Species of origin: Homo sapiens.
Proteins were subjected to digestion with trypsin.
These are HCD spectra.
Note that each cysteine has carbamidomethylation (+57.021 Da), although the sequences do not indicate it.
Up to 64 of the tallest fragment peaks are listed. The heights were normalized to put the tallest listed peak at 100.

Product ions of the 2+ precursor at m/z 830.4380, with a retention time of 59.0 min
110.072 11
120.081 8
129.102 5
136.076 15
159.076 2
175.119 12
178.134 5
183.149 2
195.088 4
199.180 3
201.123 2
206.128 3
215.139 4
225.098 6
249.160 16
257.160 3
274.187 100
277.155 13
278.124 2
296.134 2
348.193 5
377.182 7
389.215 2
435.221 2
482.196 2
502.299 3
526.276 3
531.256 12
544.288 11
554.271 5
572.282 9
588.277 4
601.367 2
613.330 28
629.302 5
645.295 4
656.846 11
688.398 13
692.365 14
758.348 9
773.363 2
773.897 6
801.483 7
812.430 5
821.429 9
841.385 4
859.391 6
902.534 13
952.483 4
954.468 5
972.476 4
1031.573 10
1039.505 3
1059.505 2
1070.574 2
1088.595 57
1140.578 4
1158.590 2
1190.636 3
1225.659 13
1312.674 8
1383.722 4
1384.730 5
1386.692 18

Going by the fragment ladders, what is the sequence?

The neutral mass is 1658.861 Da for the 2+ precursor at m/z 830.4380.

We read the y series from the C-terminus, starting from water plus a proton (19.018):
y1 175.119: +156.101 = R
y2 274.187: +99.068 = V
y3 389.215: +115.028 = D
y4 502.299: +113.084 = L/I
y5 601.367: +99.068 = V
y6 688.398: +87.031 = S
y7 801.483: +113.085 = L/I
y8 902.534: +101.051 = T
y9 1031.573: +129.039 = E
y10 1088.595: +57.022 = G
y11 1225.659: +137.064 = H
y12 1312.674: +87.015 = S
y13 1383.722: +71.048 = A
Remainder from the last y ion to MH+: 276.15 = perhaps L/I + Y (order unknown)

b ladder, read from the N-terminal end, beginning with a proton (1.007):
b2 277.155: +276.148 = perhaps L/I + Y (order unknown)
b3 348.193: +71.038 = A
b4 435.221: +87.028 = S
b5 572.282: +137.061 = H
b6 629.302: +57.020 = G
b7 758.348: +129.046 = E
b8 859.391: +101.043 = T
b9 972.476: +113.085 = L/I
b10 1059.505: +87.029 = S
b11 1158.590: +99.085 = V
b13 1386.692: +228.102 = perhaps D + L/I, or E + V, or M + P, or N + N (order unknown)
What remains between the final b ion and the whole peptide (MH+, less water)? 255.17 = perhaps R + V (order unknown)

Together the steps give {276.148}ASHGETLSVLDVR, with each open stretch written as its mass. L is written for L/I.

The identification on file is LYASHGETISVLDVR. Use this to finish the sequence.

276.148: LY, 276.147 by calculation
Whole peptide: calculated 1658.863 Da, measured 1658.861.

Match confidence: 99%
Fragment matches:
274.187	y2
1088.595	y10
613.330	y11^2+
1386.692	b13
249.160	a2
136.076	Y immonium
692.365	y13^2+
277.155	b2
902.534	y8
688.398	y6
1225.659	y11
175.119	y1
656.846	y12^2+
110.072	H immonium
544.288	a5
1031.573	y9
758.348	b7
821.429	prec-H2O^2+
572.282	b5
1312.674	y12
801.483	y7
225.098	internal SH
773.897	y14^2+
859.391	b8
348.193	b3
554.271	b5-H2O
629.302	b6
1384.730	y13 isotope
954.468	b9-H2O
972.476	b9
215.139	internal TI
1140.578	b11-H2O
841.385	b8-H2O
195.088	internal HG
1383.722	y13
502.299	y4
257.160	y2-NH3
278.124	internal ASH-H2O
601.367	y5
201.123	internal IS
1070.574	y10-H2O
389.215	y3
1158.590	b11
296.134	internal ASH
435.221	b4
159.076	internal AS
1059.505	b10